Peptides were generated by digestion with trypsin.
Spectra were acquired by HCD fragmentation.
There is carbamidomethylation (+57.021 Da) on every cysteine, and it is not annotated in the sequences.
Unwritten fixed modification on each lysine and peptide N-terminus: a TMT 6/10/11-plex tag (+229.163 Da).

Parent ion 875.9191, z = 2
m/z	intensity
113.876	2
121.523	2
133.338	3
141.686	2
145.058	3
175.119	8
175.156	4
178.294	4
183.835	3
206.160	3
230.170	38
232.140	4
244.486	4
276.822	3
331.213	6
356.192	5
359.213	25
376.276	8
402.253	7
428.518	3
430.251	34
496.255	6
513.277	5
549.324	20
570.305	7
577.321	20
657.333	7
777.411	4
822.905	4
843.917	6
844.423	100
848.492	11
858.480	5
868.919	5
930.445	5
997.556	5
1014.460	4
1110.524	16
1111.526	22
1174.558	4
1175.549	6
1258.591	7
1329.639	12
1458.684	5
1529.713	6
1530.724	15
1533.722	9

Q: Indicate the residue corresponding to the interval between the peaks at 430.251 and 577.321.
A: The gap amounts to 147.070; the matching residue is phenylalanine (F) at residue mass 147.068.

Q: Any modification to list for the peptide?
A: Yes. To be listed: oxidation on M5.

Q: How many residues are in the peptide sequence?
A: It has 15 residues.

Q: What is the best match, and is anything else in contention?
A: {"EAFPM[+15.9949]GSESGPPSGR": "secure, 99%"}

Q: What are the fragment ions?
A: tag ion = 230.170; b2 = 430.251; b1 = 359.213; b3 = 577.321; a3 = 549.324; y12-CH4SO = 1110.524; y1 = 175.119; y7 = 657.333; a2 = 402.253; y6 = 570.305; y5-NH3 = 496.255; precursor-CH4SO^2 = 843.917; a1 = 331.213; y5 = 513.277; y10 = 930.445; b10-CH4SO = 1174.558; y2 = 232.140